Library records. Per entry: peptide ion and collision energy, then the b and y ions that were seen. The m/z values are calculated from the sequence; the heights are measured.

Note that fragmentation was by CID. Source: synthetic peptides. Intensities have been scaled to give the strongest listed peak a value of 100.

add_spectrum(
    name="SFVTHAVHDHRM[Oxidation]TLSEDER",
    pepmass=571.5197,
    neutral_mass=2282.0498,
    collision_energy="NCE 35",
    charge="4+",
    mass=[175.119,210.098,235.108,274.619,304.162,318.135,322.164,332.163,334.176,377.849,384.849,419.188,425.201,430.535,435.224,440.227,468.877,497.741,498.719,512.577,514.564,547.586,548.231,550.272,566.270,576.769,579.283,616.952,622.297,635.263,643.320,644.321,645.299,660.639,702.812,717.838,732.680,742.388,748.347,768.362,771.342,820.876,824.904,849.395,856.394,868.420,879.447,924.924,932.942,975.448,990.455,994.474,996.430,1131.533,1289.590],
    int=[7,1,28,1,100,1,1,1,6,1,1,3,1,11,3,6,5,25,17,2,8,5,3,28,1,1,2,27,4,11,2,2,57,3,9,1,10,6,2,1,9,5,11,1,8,1,1,1,1,1,1,2,1,1,1],
    label=["y1+","y3++","b2+","y4++","y2+","y5++","b6++","b9+++","b3+","b10+++","y9+++","y3+","y7++","y10+++","b4+","b8++","y11+++","b9++","y8++","b13+++","y12+++","y13+++","y4+","b14+++","b10++","y9++","b15+++","y15+++","b16+++","y5+","b6+","b11++","y10++","b17+++","y11++","b12++","y18+++","b7+","y6+","b13++","y12++","y13++","b14++","y7+","y14++","b15++","b8+","y15++","b16++","y16++","b17++","b9+","y8+","b10+","y10+"]
)

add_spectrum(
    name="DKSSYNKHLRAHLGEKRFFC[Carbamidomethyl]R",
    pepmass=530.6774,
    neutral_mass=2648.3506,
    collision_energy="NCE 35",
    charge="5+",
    mass=[166.084,168.078,175.119,244.129,262.467,275.136,291.132,305.166,315.147,331.161,335.150,348.153,348.180,358.517,393.197,410.551,412.201,418.193,434.230,450.568,479.916,482.218,517.611,526.281,536.618,537.272,550.277,579.632,581.257,606.819,615.323,622.331,629.286,650.841,652.360,674.364,675.348,690.374,695.299,710.867,719.371,723.387,744.729,772.410,773.740,775.913,785.388,802.750,804.424,823.394,845.448,845.460,868.945,913.482,932.992,960.453,1042.525,1084.577,1203.622,1212.631,1300.676],
    int=[1,1,6,10,1,1,1,1,2,6,1,1,1,2,7,3,7,7,4,7,13,14,100,1,5,4,20,78,83,93,11,12,11,8,31,18,10,37,11,10,13,3,16,1,7,2,1,2,3,20,1,1,2,1,1,1,1,1,1,1,1],
    label=["b3++","y2++","y1+","b2+","y5+++","b7+++","b5++","y6+++","y4++","b3+","y2+","b6++","y7+++","b9+++","y5++","b10+++","b7++","b4+","b11+++","y10+++","b12+++","y3+","b13+++","y12+++","b14+++","b9++","y8++","b15+++","b5+","y9++","b10++","b16+++","y4+","b11++","y15+++","b17+++","y10++","y16+++","b6+","y11++","b12++","b18+++","y17+++","b19+++","y18+++","b13++","y5+","y19+++","b14++","b7+","y20+++","y13++","b15++","y6+","b16++","b8+","y7+","b18++","y19++","y9+","b11+"]
)

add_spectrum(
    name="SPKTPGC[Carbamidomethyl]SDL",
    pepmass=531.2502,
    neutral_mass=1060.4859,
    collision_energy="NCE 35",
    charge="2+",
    mass=[185.092,247.129,256.147,313.187,334.161,364.673,408.189,414.235,439.208,465.703,487.734,494.192,511.287,551.213,568.309,648.266,728.340,749.313,815.372,877.408,930.399,974.461],
    int=[4,8,1,10,6,6,4,29,2,100,25,3,2,2,4,39,18,13,14,13,10,1],
    label=["b2+","y2+","b5++","b3+","y3+","b7++","b8++","b4+","y8++","b9++","y9++","y4+","b5+","y5+","b6+","y6+","b7+","y7+","b8+","y8+","b9+","y9+"]
)